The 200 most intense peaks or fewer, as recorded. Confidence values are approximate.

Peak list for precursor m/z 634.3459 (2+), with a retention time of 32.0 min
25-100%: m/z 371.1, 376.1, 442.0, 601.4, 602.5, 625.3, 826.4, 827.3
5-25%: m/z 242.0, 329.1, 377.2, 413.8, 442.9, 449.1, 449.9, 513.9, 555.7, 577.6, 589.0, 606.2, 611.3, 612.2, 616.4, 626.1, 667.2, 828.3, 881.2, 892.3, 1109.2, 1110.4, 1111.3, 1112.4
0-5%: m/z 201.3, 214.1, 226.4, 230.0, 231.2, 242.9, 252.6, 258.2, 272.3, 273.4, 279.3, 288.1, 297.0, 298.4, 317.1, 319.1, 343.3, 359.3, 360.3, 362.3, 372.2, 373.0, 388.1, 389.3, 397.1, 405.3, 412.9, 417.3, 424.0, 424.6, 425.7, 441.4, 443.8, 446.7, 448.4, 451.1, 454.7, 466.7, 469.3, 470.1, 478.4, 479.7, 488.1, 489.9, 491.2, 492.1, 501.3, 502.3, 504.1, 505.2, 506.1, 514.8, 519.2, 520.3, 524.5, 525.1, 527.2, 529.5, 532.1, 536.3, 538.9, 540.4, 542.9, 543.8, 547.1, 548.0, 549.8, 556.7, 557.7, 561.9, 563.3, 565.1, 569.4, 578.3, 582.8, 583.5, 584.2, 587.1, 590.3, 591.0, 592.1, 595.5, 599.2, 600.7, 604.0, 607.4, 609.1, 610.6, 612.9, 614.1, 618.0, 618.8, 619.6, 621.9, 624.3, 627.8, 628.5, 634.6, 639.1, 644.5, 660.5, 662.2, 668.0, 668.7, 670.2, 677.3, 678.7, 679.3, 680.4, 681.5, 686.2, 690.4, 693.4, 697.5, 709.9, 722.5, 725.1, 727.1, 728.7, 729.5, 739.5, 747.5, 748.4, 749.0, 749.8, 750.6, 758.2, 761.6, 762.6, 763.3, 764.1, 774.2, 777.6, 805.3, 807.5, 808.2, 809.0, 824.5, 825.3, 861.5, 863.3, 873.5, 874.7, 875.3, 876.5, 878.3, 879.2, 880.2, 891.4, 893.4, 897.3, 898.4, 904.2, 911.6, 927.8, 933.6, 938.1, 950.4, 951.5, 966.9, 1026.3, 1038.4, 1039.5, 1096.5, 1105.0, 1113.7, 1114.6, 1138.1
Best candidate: [+42.0106]-AGAEAPQPQK[+229.1629]
Match probability: 99%
Chemical formula: C52[13C]4H91N14[15N]O18; Precursor mass error: +0.1 ppm; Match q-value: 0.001; Protein: tRNA (guanine-N(7)-)-methyltransferase (Mettl1, Q9Z120); Observed mass: 1266.677 Da
Peak annotations: 826.4 (y5); 442.0 (b5); 601.4 (y3); 625.3 (prec-H2O++); 827.3 (y5 13C); 371.1 (b4); 376.1 (y1); 449.1 (y6++); 413.8 (y5++); 892.3 (b9); 667.2 (b7); 442.9 (b5 13C); 242.0 (b3); 626.1 (prec-NH3++); 513.9 (y7++); 377.2 (y1 13C); 372.2 (b4 13C); 504.1 (y2); 893.4 (b9 13C); 729.5 (y4); 668.0 (b7 13C)

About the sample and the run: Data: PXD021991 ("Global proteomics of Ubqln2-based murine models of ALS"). Species listed for the study: Homo sapiens and Mus musculus. Recorded for this sample: material: hippocampus; tmt channels: Ubqln2 knockout and wild type littermates mixed; method: TMT10-plex SPS-MS3, Orbitrap Fusion; fraction: 5. Proteolysis: trypsin. Fragmentation by CID. The fragment scans are low resolution (about ±0.5 m/z).